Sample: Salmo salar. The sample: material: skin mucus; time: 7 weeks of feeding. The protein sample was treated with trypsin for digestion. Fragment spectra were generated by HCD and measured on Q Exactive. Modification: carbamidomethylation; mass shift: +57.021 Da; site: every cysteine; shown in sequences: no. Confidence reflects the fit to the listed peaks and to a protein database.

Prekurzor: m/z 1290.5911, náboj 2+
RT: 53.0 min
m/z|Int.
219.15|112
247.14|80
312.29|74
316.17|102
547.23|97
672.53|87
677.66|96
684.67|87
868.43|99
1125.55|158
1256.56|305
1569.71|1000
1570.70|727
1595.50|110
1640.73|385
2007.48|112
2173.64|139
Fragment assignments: {"y14": 1569.71, "y15": 1640.73, "y11": 1256.56, "y10": 1125.55, "a2": 219.15, "b3-H2O": 316.17, "y7": 868.43, "b2": 247.14}
Proposed peptide: FVSISDQYAPTDMGAESQIFMSR
Chance of being right: 0.90
Molecular formula: C112H170N28O38S2
Mass error: +0.2 ppm
Matched intensity: 59%
Backbone bonds with an ion: 6 of 22
Neutral mass: 2579.168 Da
Residues the ladder does not order: F1-V2, S3-Y8, P10-D12, G14-E16, S17-R23